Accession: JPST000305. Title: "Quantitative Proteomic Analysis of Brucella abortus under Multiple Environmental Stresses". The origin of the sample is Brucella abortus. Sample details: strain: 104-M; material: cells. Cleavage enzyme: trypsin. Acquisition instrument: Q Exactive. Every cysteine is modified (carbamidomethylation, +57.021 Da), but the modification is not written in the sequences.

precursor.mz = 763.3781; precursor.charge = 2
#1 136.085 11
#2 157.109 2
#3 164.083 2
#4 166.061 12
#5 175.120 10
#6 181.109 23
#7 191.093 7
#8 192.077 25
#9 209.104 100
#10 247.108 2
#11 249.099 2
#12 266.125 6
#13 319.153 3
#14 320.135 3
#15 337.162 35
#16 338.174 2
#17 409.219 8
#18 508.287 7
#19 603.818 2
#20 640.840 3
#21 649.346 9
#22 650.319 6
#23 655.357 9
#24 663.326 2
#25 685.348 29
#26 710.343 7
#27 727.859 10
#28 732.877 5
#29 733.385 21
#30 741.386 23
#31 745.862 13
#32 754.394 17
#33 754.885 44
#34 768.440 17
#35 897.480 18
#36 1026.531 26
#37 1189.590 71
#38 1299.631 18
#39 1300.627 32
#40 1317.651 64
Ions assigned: 175.120 y1+, 409.219 y3+, 508.287 y4+, 655.357 y5+, 768.440 y6+, 897.480 y7+, 1026.531 y8+, 1189.590 y9+, 1317.651 y10+, 727.859 y11++, 209.104 b2+, 337.162 b3+, 157.109 y1-H2O+, 1299.631 y10-H2O+, 1300.627 y10-NH3+, 650.319 y10-H2O++, 191.093 b2-H2O+, 319.153 b3-H2O+, 320.135 b3-NH3+, 181.109 a2+, 266.125 internal HQ
Best candidate: AHQYEELFVAYR
Certainty: 99%
Modified residues: none | Elemental formula: C71H100N18O20 | Error: +3.6 ppm | Share of listed intensity explained: 67% | From protein: Erythritol kinase (eryA, Q2YIQ1) | Location: 492-503 | Observed mass: 1524.742 Da | Order not shown by the fragments: A10-Y11